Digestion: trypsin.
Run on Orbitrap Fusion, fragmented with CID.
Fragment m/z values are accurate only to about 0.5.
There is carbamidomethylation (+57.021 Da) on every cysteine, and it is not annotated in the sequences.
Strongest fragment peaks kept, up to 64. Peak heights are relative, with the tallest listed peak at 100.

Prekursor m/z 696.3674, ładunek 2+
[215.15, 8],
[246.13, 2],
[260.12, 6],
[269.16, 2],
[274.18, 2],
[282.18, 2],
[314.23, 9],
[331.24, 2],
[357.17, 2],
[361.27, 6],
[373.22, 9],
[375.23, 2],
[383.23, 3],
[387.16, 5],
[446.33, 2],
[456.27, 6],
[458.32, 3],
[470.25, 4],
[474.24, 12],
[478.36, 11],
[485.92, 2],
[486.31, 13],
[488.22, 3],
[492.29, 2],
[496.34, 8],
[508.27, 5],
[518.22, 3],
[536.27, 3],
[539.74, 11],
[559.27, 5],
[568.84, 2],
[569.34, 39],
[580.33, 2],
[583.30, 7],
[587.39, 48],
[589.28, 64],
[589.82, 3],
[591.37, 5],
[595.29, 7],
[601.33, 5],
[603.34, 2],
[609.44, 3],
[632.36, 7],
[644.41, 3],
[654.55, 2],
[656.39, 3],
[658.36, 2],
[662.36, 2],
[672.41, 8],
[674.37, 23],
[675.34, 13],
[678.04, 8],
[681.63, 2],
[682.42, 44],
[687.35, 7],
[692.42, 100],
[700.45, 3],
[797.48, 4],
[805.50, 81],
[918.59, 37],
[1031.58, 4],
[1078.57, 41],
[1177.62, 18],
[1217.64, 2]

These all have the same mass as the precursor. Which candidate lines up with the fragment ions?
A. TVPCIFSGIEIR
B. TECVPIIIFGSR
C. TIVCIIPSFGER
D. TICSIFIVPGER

C fits best.

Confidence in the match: 99%
What each peak is: y6 (692.42) | y7 (805.50) | y10²⁺ (589.28) | b5 (587.39) | b6-H2O (682.42) | y9 (1078.57) | b5-H2O (569.34) | y8 (918.59) | y6-H2O (674.37) | y10 (1177.62) | b4 (474.24) | y9²⁺ (539.74) | b3 (314.23) | a6 (672.41) | b2 (215.15) | y5 (595.29) | parent-H2O²⁺ (687.35) | y3 (361.27) | b4-H2O (456.27) | a5 (559.27) | y4 (508.27) | b7 (797.48) | b9 (1031.58) | b6 (700.45) | b11 (1217.64) | a4 (446.33)